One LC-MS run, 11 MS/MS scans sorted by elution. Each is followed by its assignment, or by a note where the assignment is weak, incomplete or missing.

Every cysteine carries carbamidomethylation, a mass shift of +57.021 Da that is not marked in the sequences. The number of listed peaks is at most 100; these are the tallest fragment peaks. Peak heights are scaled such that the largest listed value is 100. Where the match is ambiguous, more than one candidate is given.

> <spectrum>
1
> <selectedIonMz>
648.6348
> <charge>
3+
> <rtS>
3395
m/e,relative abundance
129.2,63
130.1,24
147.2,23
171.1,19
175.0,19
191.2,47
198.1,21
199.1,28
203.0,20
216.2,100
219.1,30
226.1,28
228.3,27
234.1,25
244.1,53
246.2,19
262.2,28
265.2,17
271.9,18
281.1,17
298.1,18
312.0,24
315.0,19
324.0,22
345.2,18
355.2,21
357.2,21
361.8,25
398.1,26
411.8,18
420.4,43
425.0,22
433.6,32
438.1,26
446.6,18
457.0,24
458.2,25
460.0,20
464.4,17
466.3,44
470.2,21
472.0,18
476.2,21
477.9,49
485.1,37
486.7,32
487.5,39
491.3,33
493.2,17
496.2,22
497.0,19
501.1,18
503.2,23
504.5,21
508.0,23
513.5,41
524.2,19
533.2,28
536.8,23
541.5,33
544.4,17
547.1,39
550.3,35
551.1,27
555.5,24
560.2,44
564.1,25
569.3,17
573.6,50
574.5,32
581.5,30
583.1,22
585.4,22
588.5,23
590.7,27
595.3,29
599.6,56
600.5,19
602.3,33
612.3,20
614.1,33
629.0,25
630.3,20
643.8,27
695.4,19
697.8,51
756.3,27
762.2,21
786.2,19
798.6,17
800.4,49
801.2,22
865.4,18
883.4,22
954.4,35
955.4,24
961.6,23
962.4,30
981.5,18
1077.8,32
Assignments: 175.0 -> y1; 216.2 -> b2; 262.2 -> y2; 420.4 -> y4; 486.7 -> y9(2+) or b10(2+); 491.3 -> y5; 544.4 -> y10(2+); 630.3 -> y12(2+)
Shortlist:
1. SKPSSPTATDINSS[Phospho]ASASR - 45%
2. SKPSSPTAT[Phospho]DINSSASASR - 30%
3. SKPSSPTATDINS[Phospho]SASASR - 10%
4. SKPSSPT[Phospho]ATDINSSASASR - 5%

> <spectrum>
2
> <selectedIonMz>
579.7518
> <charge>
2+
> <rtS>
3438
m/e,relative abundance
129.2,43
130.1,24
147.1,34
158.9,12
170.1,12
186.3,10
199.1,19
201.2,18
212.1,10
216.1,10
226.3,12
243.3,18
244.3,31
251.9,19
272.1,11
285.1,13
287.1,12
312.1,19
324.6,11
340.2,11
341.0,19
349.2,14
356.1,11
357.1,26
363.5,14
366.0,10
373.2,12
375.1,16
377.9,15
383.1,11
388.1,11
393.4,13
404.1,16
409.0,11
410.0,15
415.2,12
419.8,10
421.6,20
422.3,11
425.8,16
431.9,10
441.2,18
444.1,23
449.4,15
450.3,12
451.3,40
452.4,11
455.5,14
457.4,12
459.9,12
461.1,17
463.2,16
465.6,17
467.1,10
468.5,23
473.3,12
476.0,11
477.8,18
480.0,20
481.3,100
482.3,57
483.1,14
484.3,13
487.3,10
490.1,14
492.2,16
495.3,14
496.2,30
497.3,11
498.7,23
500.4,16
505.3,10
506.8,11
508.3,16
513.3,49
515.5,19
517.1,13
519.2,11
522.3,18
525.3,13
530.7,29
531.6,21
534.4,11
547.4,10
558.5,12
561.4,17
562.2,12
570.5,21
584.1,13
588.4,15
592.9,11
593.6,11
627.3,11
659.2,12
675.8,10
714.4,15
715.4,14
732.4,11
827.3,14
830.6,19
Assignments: 129.2 -> y1-H2O; 147.1 -> y1; 830.6 -> y7
Shortlist:
1. QSLSNSS[Phospho]PMK - 65%
2. AERDELMS[Phospho]K - 5%

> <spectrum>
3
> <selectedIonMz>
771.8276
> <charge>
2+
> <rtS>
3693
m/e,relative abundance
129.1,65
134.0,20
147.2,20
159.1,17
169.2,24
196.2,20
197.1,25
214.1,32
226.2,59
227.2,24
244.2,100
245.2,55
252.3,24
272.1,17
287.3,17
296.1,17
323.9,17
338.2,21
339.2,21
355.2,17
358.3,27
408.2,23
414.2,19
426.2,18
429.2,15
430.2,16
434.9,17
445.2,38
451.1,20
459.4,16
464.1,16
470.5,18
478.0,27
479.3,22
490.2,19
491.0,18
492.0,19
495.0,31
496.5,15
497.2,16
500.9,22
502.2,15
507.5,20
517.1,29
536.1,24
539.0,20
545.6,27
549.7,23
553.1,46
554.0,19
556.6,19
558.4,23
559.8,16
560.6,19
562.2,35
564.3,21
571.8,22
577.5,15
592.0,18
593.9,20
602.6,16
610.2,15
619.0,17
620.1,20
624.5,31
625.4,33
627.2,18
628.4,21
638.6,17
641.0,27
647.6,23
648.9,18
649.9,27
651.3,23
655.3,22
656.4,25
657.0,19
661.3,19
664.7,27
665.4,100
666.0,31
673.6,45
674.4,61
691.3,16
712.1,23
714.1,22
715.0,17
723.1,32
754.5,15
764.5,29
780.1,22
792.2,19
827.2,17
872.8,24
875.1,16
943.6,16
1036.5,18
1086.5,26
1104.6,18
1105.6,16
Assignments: 129.1 -> y1-H2O; 147.2 -> y1; 214.1 -> a2; 226.2 -> y2-H2O; 244.2 -> y2; 338.2 -> b3-H2O; 339.2 -> b3-NH3; 358.3 -> y3; 426.2 -> b4-NH3; 445.2 -> y4; 497.2 -> b5-NH3; 558.4 -> y5; 627.2 -> y6-H3PO4; 723.1 -> p-H3PO4(2+); 764.5 -> y7-H3PO4
Shortlist:
1. QINSAS[Phospho]HS[Phospho]LSNPK - 90%
2. QINS[Phospho]ASHS[Phospho]LSNPK - 5%

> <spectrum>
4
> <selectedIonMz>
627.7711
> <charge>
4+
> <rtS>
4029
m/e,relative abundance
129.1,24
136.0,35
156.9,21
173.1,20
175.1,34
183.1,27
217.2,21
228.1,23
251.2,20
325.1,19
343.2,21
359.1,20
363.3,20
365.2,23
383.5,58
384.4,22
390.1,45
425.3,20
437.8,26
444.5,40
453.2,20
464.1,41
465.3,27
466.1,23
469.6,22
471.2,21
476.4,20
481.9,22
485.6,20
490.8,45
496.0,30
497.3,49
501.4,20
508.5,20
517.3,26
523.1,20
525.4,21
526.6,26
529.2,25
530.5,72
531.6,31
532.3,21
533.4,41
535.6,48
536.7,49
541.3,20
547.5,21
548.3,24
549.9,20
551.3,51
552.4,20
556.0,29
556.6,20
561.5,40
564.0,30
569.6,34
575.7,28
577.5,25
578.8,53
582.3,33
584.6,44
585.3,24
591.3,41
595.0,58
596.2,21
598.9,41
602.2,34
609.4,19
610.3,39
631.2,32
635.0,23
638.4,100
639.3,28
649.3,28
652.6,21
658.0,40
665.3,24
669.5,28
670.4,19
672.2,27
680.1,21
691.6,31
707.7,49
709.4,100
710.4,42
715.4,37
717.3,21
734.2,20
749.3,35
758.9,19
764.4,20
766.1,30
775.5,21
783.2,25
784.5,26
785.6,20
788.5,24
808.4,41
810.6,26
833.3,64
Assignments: 129.1 -> a1; 175.1 -> y1; 359.1 -> b3; 363.3 -> y3; 464.1 -> y4; 549.9 -> b10-H3PO4(2+); 551.3 -> y5; 552.4 -> y5+i; 598.9 -> b10(2+); 638.4 -> y6; 639.3 -> y6+i; 649.3 -> b11(2+); 658.0 -> b12-H3PO4(2+); 709.4 -> y7; 710.4 -> y7+i; 808.4 -> y8
Shortlist:
1. RSDS[Phospho]GVHS[Phospho]PITDNSSVASSTTSR - 45%
2. RS[Phospho]DSGVHS[Phospho]PITDNSSVASSTTSR - 15%
3. RSDSGVHS[Phospho]PITDNS[Phospho]SVASSTTSR - 10%
4. RSDSGVHS[Phospho]PITDNSS[Phospho]VASSTTSR - 10%

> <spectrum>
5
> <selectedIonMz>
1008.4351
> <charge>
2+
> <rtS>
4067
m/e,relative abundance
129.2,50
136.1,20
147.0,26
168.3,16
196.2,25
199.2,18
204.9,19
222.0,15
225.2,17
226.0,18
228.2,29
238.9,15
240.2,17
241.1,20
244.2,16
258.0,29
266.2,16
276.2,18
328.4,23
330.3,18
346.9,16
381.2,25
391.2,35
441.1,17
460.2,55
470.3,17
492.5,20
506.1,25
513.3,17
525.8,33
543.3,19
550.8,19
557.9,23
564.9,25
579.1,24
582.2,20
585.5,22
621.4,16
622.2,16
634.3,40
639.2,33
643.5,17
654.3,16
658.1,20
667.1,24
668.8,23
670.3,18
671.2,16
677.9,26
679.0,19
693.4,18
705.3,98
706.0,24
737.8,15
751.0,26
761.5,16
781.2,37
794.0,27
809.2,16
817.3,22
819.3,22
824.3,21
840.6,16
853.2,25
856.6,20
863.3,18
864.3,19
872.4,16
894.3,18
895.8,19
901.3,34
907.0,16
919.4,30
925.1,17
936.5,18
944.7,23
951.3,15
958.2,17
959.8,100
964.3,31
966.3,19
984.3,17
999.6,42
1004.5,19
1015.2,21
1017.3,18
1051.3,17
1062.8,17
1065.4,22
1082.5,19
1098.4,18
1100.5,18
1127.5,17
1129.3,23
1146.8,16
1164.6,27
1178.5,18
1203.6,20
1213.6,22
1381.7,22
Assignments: 129.2 -> y1-H2O; 147.0 -> y1; 226.0 -> b2-H2O; 244.2 -> b2; 276.2 -> y2; 391.2 -> y3; 460.2 -> b4; 506.1 -> y4; 634.3 -> y5; 705.3 -> y6; 853.2 -> b7-NH3; 919.4 -> y8; 959.8 -> p-H3PO4(2+); 966.3 -> b8-H2O; 984.3 -> b8; 999.6 -> p-H2O(2+); 1100.5 -> b10-H3PO4; 1213.6 -> b11-H3PO4
Shortlist:
1. KDTDS[Phospho]ENNITIAQDDEK - 90%
2. KDT[Phospho]DSENNITIAQDDEK - 5%

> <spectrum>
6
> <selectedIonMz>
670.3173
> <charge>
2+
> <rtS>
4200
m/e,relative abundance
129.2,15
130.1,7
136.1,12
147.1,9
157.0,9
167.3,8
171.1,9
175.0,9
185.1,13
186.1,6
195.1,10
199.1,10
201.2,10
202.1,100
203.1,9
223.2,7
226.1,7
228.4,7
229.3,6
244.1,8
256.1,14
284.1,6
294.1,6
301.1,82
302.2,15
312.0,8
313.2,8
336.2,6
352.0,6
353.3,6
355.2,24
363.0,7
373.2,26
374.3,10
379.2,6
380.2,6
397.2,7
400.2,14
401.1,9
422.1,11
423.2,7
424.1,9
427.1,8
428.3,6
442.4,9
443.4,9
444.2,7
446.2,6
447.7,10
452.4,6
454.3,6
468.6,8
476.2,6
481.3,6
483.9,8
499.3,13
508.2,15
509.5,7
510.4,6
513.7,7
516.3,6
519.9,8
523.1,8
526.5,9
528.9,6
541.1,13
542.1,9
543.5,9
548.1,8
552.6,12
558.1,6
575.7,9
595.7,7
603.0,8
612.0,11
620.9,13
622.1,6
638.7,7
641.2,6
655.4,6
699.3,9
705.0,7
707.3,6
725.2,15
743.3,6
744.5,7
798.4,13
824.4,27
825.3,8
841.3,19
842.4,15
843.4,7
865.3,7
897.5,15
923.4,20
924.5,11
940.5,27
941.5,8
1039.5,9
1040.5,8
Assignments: 129.2 -> y1-H2O; 147.1 -> y1; 185.1 -> b2-NH3; 202.1 -> b2; 284.1 -> b3-NH3; 301.1 -> b3; 355.2 -> y3-H2O; 373.2 -> y3; 400.2 -> b4; 481.3 -> b5-H2O; 499.3 -> b5; 523.1 -> y4-NH3; 641.2 -> y5; 699.3 -> b7; 743.3 -> y7-H3PO4; 841.3 -> y7; 940.5 -> y8; 1039.5 -> y9
Shortlist:
1. SNVVVAETS[Phospho]PEK - 90%
2. SNVVVAET[Phospho]SPEK - 5%

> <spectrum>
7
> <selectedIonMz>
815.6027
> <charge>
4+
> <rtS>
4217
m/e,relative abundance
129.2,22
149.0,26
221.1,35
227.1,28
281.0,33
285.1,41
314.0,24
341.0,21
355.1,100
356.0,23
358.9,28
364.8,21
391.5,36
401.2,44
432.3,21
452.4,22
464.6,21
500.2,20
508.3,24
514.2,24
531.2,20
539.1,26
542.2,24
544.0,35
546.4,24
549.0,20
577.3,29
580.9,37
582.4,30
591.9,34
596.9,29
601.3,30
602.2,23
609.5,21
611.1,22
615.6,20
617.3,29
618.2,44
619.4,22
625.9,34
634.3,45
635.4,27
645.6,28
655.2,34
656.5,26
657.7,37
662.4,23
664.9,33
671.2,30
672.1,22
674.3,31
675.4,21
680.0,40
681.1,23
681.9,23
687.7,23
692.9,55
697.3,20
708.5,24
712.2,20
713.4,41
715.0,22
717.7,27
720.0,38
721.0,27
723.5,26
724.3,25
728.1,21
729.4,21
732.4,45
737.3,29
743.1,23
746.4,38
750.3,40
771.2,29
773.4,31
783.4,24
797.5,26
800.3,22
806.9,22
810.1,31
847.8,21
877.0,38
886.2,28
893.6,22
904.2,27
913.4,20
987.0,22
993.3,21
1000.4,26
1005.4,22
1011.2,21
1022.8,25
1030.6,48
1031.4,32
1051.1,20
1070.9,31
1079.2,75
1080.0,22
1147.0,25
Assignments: 285.1 -> b2; 531.2 -> b4; 618.2 -> b5; 619.4 -> b5+i; 720.0 -> y20(3+) or y21-H3PO4(3+); 746.4 -> b6; 773.4 -> y6; 800.3 -> b7-NH3; 886.2 -> b8-H2O; 893.6 -> y16(2+); 1005.4 -> b9; 1030.6 -> y20-H3PO4(2+); 1051.1 -> y19(2+); 1070.9 -> b20(2+); 1079.2 -> y21-H3PO4(2+) or y20(2+)
Shortlist:
1. HFMDSQASTPGSVELQHNSSSGSDDTSS[Phospho]RK - 30%
2. HFMDSQASTPGSVELQHNSSSGSDDTS[Phospho]SRK - 30%
3. HFMDSQASTPGSVELQHNSSSGSDDT[Phospho]SSRK - 20%
4. HFMDSQASTPGSVELQHNSSSGS[Phospho]DDTSSRK - 5%

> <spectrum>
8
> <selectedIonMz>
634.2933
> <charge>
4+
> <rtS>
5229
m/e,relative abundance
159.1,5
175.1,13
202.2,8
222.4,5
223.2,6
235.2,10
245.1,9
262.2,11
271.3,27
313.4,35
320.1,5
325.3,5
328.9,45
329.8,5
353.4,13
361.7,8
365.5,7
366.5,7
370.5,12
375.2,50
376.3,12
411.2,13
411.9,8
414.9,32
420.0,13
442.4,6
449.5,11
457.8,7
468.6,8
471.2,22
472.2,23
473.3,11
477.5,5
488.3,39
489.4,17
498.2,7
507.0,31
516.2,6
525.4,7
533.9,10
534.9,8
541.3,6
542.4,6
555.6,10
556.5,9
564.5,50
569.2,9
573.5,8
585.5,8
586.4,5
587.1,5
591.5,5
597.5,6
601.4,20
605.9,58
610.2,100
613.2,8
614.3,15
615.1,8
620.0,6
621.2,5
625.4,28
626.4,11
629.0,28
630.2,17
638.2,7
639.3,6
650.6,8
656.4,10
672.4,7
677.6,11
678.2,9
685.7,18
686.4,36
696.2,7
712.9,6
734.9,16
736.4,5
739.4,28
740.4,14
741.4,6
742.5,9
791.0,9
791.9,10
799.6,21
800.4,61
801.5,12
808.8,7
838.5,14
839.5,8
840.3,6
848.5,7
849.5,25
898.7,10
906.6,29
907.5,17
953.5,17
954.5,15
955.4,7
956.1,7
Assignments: 175.1 -> y1; 262.2 -> y2; 271.3 -> b4(2+); 313.4 -> y5(2+) or b2; 328.9 -> b5(2+); 375.2 -> y3; 376.3 -> y3+i; 414.9 -> b7(2+); 449.5 -> b8-H3PO4(2+); 488.3 -> y4; 489.4 -> y4+i; 498.2 -> b8(2+); 507.0 -> b9-H3PO4(2+); 533.9 -> y9(2+) or b14-H3PO4(3+); 541.3 -> b4; 564.5 -> b10-H3PO4(2+); 610.2 -> p-H3PO4(4+); 613.2 -> b10(2+); 625.4 -> y5; 626.4 -> y5+i; 629.0 -> b11-H3PO4(2+); 656.4 -> b5; 678.2 -> b11(2+); 712.9 -> y12(2+); 734.9 -> b12(2+); 739.4 -> y6; 740.4 -> y6+i; 742.5 -> b13-H3PO4(2+); 838.5 -> y7; 839.5 -> y7+i; 849.5 -> b15-H3PO4(2+); 898.7 -> b15(2+); 906.6 -> b16-H3PO4(2+); 953.5 -> y8
Shortlist:
1. RRLDDGDS[Phospho]DDENLDVNHIISR - 99%

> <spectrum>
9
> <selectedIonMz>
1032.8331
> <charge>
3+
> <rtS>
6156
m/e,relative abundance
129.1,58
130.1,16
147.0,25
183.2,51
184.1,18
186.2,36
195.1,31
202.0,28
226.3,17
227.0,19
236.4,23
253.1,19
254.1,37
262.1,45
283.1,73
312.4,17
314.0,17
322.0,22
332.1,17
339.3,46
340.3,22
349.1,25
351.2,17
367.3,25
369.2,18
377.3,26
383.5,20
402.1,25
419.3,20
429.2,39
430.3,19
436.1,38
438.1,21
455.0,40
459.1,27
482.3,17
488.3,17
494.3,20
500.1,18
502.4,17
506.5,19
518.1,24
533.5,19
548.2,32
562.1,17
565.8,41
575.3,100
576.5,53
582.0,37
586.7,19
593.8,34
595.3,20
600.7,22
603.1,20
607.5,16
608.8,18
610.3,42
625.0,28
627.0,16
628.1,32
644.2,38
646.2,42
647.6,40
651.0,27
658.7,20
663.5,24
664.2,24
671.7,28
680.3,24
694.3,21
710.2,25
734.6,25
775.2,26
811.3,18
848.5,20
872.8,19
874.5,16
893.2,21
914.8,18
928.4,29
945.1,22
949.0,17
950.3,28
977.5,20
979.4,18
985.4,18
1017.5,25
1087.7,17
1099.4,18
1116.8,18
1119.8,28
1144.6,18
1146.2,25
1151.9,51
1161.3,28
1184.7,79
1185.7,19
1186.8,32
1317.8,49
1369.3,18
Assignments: 129.1 -> y1-H2O; 147.0 -> y1; 227.0 -> a2; 254.1 -> b3-H3PO4; 262.1 -> y2; 367.3 -> b4-H3PO4; 377.3 -> y3; 575.3 -> y5; 582.0 -> b11(2+); 646.2 -> y6; 893.2 -> b17(2+); 1087.7 -> y10; 1144.6 -> b11-H2O; 1151.9 -> y22(2+); 1184.7 -> y11; 1185.7 -> y11+i; 1369.3 -> b27-H3PO4(2+)
Shortlist:
1. SS[Phospho]PISNEAAKPSFSFPGKPVDVQAPTDDK - 65%
2. S[Phospho]SPISNEAAKPSFSFPGKPVDVQAPTDDK - 15%
3. SSPIS[Phospho]NEAAKPSFSFPGKPVDVQAPTDDK - 10%
4. SSPISNEAAKPSFS[Phospho]FPGKPVDVQAPTDDK - 5%

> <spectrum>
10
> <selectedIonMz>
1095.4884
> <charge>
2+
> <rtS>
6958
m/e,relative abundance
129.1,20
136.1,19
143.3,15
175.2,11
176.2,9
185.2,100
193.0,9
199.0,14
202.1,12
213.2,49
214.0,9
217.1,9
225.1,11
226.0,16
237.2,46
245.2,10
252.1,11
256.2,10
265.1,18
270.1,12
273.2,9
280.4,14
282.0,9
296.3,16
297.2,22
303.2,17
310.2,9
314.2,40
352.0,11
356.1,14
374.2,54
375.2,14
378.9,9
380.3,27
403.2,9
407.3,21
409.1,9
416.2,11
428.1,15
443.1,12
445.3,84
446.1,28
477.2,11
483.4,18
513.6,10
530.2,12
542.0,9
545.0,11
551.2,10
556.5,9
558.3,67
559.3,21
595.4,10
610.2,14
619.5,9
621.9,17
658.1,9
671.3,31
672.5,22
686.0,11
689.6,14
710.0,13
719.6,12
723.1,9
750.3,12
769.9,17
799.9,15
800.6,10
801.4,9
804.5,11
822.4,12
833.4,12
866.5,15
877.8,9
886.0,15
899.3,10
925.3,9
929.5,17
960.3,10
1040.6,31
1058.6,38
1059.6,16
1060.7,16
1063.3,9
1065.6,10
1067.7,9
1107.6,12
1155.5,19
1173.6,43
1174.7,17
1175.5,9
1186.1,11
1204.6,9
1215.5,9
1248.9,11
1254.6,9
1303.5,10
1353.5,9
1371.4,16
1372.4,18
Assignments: 136.1 -> imm(Y); 175.2 -> y1; 185.2 -> a2; 213.2 -> b2; 296.3 -> b3-H2O; 303.2 -> y2; 314.2 -> b3; 374.2 -> y3; 375.2 -> y3+i; 445.3 -> y4; 446.1 -> y4+i; 477.2 -> b4; 558.3 -> y5; 559.3 -> y5+i; 671.3 -> y6; 799.9 -> y13(2+); 800.6 -> y7; 929.5 -> y8; 1058.6 -> y9; 1059.6 -> y9+i; 1173.6 -> y10; 1174.7 -> y10+i; 1372.4 -> b11-H2O
Shortlist:
1. IVTYDES[Phospho]EDEEEILAAQR - 50%
2. IVTY[Phospho]DESEDEEEILAAQR - 35%
3. IVT[Phospho]YDESEDEEEILAAQR - 10%

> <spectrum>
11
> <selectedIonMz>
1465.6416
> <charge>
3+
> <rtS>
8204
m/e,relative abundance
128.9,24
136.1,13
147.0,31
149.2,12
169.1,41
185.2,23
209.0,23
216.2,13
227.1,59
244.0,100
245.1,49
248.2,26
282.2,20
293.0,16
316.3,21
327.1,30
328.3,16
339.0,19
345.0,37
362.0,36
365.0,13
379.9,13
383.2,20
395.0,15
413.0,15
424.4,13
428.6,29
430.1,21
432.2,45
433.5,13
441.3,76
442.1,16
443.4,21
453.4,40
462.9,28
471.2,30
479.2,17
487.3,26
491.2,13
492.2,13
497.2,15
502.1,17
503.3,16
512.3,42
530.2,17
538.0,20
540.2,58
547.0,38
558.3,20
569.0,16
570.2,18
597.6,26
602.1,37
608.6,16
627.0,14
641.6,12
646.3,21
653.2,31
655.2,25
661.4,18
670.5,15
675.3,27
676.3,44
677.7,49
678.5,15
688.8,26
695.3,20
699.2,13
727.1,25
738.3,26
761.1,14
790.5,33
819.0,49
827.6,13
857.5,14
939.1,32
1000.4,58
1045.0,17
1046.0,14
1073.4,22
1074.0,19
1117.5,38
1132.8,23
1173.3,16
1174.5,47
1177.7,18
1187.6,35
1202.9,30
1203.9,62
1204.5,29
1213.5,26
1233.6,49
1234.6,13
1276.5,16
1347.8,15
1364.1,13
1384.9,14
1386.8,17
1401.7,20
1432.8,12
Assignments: 136.1 -> imm(Y); 147.0 -> y1; 244.0 -> b2; 248.2 -> y2; 345.0 -> b3; 432.2 -> y4; 676.3 -> y6; 1073.4 -> y19-H3PO4(2+); 1233.6 -> y11; 1234.6 -> y11+i
Shortlist:
1. DQTTSYEPVDEVPEFIDDADS[Phospho]VNEEEQTVDKNEDAITK - 55%
2. DQTTSYEPVDEVPEFIDDADSVNEEEQT[Phospho]VDKNEDAITK - 15%
3. DQTTS[Phospho]YEPVDEVPEFIDDADSVNEEEQTVDKNEDAITK - 10%

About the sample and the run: The origin of the sample is Saccharomyces cerevisiae. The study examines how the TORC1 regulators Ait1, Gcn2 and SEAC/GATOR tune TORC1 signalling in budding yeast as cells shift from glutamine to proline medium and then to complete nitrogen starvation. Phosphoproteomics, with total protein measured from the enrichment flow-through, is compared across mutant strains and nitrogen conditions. Proteins reduced/alkylated (TCEP, iodoacetamide), digested with LysC then trypsin, C18 desalted, phosphopeptides enriched with Ti(IV)-IMAC (flow-through kept for total protein); label-free LC-MS/MS on Orbitrap Fusion Lumos. Enzyme: trypsin. Mass spectrometer used: Orbitrap Fusion Lumos. Fragment masses are of low resolution, good to about 0.5 m/z.